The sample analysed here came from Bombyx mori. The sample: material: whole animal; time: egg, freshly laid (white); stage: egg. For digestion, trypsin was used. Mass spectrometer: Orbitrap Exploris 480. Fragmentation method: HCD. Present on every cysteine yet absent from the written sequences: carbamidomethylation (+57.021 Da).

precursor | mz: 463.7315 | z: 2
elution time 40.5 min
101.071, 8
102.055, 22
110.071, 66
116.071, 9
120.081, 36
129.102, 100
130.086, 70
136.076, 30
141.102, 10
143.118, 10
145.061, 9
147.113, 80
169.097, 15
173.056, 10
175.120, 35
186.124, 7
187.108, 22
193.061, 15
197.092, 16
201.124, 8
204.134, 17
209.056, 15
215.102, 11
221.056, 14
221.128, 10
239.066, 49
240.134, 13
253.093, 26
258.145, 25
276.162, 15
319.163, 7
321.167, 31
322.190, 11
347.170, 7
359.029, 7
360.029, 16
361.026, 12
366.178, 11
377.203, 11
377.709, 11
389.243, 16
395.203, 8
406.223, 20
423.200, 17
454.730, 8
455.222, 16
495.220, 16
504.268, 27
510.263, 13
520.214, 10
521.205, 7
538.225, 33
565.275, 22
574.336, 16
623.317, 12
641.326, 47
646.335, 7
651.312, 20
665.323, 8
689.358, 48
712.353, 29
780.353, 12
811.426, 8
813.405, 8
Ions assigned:
- y1-H2O, 129.102
- y1, 147.113
- y1-NH3, 130.086
- H immonium, 110.071
- y5, 641.326
- b5, 538.225
- y5++, 321.167
- y4, 504.268
- HD internal, 253.093
- a3, 258.145
- E immonium, 102.055
- y7++, 406.223
- b6, 651.312
- b4, 423.200
- y3, 389.243
- precursor-NH3++, 455.222
- HDLE internal, 495.220
- b7, 780.353
- y5-H2O, 623.317
- LHD internal, 366.178
- y6++, 377.709
- b5-H2O, 520.214
- b2, 173.056
- a2, 145.061
- y7, 811.426
- a4, 395.203
- precursor-H2O++, 454.730
- b5-NH3, 521.205
Call: N(+0.98)GLHDLEK
Assignment confidence: 99%
Mods: deamidation on N1; Formula: C39H63N11O15; Calculated monoisotopic mass: 925.4505 Da; Error: -2.2 ppm; Explained intensity: 56%; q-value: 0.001; Protein match: (S)-3-amino-2-methylpropionate transaminase (A0A8R2ASE3); Taxon: Bombyx mori